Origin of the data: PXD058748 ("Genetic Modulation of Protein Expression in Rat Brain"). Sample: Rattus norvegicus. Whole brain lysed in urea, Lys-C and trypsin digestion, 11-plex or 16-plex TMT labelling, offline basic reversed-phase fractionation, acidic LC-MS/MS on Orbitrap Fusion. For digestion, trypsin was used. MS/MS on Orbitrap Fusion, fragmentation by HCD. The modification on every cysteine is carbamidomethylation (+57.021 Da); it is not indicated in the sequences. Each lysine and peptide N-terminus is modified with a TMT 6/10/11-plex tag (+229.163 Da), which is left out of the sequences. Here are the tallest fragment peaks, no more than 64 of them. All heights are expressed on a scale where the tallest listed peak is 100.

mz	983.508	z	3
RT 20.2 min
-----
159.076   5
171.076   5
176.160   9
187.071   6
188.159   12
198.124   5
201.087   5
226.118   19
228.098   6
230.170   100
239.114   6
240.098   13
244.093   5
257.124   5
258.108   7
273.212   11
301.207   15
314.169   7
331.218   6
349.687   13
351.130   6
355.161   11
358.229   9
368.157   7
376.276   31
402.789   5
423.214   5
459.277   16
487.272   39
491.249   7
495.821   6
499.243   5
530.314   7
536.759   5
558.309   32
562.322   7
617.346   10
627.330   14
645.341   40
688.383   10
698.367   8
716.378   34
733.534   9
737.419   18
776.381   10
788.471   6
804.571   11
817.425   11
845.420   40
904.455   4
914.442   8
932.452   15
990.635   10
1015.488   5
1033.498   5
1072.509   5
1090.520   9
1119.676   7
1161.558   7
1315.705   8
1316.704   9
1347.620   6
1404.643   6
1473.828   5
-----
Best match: AGEASAESTGAADGAPQEEGEAKK [very high, 99%]
Mods: only the fixed ones | Molecular formula: C114[13C]12H205N30[15N]3O47 | Calculated monoisotopic mass: 2947.4979 Da | Bond coverage: 19 of 23 | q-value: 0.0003 | Source protein: Brain acid soluble protein 1 (Basp1, Q05175) | Species: Rattus norvegicus | Precursor neutral mass: 2947.502 Da | Stretches of unproven order: A12-D13, P16-E18, G20-E21
Identified fragments: internal AS (159.076); internal GE (187.071); internal PQ-CO (198.124); internal EA (201.087); internal PQ (226.118); whole tag (230.170); internal QE-H2O (240.098); internal ADG (244.093); internal QE (258.108); a1 (273.212); b1 (301.207); internal PQE (355.161); b2 (358.229); y1 (376.276); y3++ (402.789); a3 (459.277); b3 (487.272); y5++ (495.821); a4 (530.314); b4 (558.309); a5 (617.346); b5-H2O (627.330); b5 (645.341); a6 (688.383); b6-H2O (698.367); b6 (716.378); y2 (733.534); y9++ (737.419); y3 (804.571); a7 (817.425); b7 (845.420); a8 (904.455); b8-H2O (914.442); b8 (932.452); y5 (990.635); b9-H2O (1015.488); b9 (1033.498); b10-H2O (1072.509); b10 (1090.520); y6 (1119.676); b11 (1161.558); b13 (1347.620); b14 (1404.643); y9 (1473.828)